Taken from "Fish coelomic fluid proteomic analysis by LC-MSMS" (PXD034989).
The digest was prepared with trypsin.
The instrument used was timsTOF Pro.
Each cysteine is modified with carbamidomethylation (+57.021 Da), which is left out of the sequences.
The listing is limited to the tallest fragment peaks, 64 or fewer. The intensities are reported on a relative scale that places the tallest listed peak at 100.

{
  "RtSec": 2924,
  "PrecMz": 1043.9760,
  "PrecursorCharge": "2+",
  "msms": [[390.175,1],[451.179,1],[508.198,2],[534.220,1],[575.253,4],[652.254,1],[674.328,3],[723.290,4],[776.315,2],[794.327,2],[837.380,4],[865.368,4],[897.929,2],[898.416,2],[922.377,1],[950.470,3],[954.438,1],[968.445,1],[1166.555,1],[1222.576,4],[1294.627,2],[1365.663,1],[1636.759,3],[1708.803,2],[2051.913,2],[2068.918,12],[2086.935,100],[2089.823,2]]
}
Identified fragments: 390.175 is y_3 | 575.253 is y_5 | 674.328 is y_6 | 837.380 is y_7 | 950.470 is y_8 | 1222.576 is y_11 | 1636.759 is y_17 | 897.929 is y_19++ | 451.179 is b_4 | 508.198 is b_5 | 652.254 is b_7 | 723.290 is b_8 | 794.327 is b_9 | 865.368 is b_10 | 922.377 is b_11 | 776.315 is b_9-H2O | 2086.935 is precursor
Interpretation: YESAGSGAAAGQSLYVANHAY [99%]
Calculated mass: 2085.9392 Da; Intensity explained: 84%; Protein match: Fructose-bisphosphate aldolase (aldocb, A0A8C9YZX1); Residues: 376-396; Stretches of unproven order: Y1-E2, S3-A4, S6-G7, Q12-S13, A17-N18, H19-Y21